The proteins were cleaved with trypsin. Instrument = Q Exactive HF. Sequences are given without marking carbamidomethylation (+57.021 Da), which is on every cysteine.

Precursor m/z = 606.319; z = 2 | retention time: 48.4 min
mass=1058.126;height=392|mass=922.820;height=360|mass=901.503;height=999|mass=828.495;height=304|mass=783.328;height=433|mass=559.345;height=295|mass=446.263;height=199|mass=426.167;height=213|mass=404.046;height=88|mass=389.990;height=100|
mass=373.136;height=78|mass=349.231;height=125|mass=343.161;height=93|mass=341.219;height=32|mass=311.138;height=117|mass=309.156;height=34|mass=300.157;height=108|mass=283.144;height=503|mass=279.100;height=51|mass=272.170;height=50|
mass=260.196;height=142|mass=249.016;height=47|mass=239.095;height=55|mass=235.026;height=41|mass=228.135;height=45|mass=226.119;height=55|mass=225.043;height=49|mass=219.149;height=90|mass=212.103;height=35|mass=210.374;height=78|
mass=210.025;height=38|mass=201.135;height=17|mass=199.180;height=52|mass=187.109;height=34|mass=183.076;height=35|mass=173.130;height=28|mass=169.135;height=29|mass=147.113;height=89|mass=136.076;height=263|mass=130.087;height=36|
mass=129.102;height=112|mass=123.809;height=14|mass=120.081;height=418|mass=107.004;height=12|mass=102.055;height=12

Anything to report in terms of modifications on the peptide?
No modification to report.

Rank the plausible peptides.
- FYDVQLGELK - 0.99

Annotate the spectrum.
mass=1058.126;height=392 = unassigned|mass=922.820;height=360 = unassigned|mass=901.503;height=999 = y8|mass=828.495;height=304 = unassigned|mass=783.328;height=433 = unassigned|mass=559.345;height=295 = y5|mass=446.263;height=199 = y4|mass=426.167;height=213 = b3|mass=404.046;height=88 = unassigned|mass=389.990;height=100 = unassigned|
mass=373.136;height=78 = unassigned|mass=349.231;height=125 = unassigned|mass=343.161;height=93 = internal DVQ|mass=341.219;height=32 = internal VQL|mass=311.138;height=117 = b2|mass=309.156;height=34 = unassigned|mass=300.157;height=108 = internal LGE|mass=283.144;height=503 = a2|mass=279.100;height=51 = internal YD|mass=272.170;height=50 = unassigned|
mass=260.196;height=142 = y2|mass=249.016;height=47 = unassigned|mass=239.095;height=55 = unassigned|mass=235.026;height=41 = unassigned|mass=228.135;height=45 = internal VQ|mass=226.119;height=55 = unassigned|mass=225.043;height=49 = unassigned|mass=219.149;height=90 = unassigned|mass=212.103;height=35 = unassigned|mass=210.374;height=78 = unassigned|
mass=210.025;height=38 = unassigned|mass=201.135;height=17 = unassigned|mass=199.180;height=52 = unassigned|mass=187.109;height=34 = unassigned|mass=183.076;height=35 = unassigned|mass=173.130;height=28 = unassigned|mass=169.135;height=29 = unassigned|mass=147.113;height=89 = y1|mass=136.076;height=263 = Imm-Y|mass=130.087;height=36 = y1-NH3|
mass=129.102;height=112 = y1-H2O|mass=123.809;height=14 = unassigned|mass=120.081;height=418 = Imm-F|mass=107.004;height=12 = unassigned|mass=102.055;height=12 = Imm-E